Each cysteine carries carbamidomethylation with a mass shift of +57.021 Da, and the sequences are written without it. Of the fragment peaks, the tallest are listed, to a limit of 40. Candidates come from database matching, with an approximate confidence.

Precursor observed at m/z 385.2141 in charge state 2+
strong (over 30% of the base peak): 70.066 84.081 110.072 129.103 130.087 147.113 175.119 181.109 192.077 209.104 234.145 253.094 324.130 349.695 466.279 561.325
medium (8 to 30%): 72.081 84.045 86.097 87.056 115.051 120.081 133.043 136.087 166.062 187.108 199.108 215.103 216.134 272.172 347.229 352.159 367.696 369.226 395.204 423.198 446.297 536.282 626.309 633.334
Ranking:
  AHDVLSK [99%]
Modifications: none; Formula: C33H56N10O11; Explained intensity: 73%; Bonds covered: 6 of 6; Protein match: Nucleolin homolog 1 (nucl-1, O45181); Protein's organism: Caenorhabditis elegans; Precursor neutral mass: 768.414 Da; Stretches of unproven order: none
Peak identities: 72.081 is imm V | 84.081 is imm K-NH3 | 86.097 is imm L/I | 110.072 is imm H | 129.103 is y1-H2O+ | 130.087 is y1-NH3+ | 147.113 is y1+ | 181.109 is a2+ | 187.108 is int. DV-CO | 209.104 is b2+ | 215.103 is int. DV | 216.134 is y2-H2O+ | 234.145 is y2+ | 253.094 is int. HD | 324.130 is b3+ | 347.229 is y3+ | 349.695 is y6++ | 352.159 is int. HDV | 395.204 is a4+ | 423.198 is b4+ | 446.297 is y4+ | 536.282 is b5+ | 561.325 is y5+

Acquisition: The study covers Caenorhabditis elegans and Homo sapiens. Protease: trypsin. The measurements used Q Exactive HF as the mass spectrometer and HCD for fragmentation.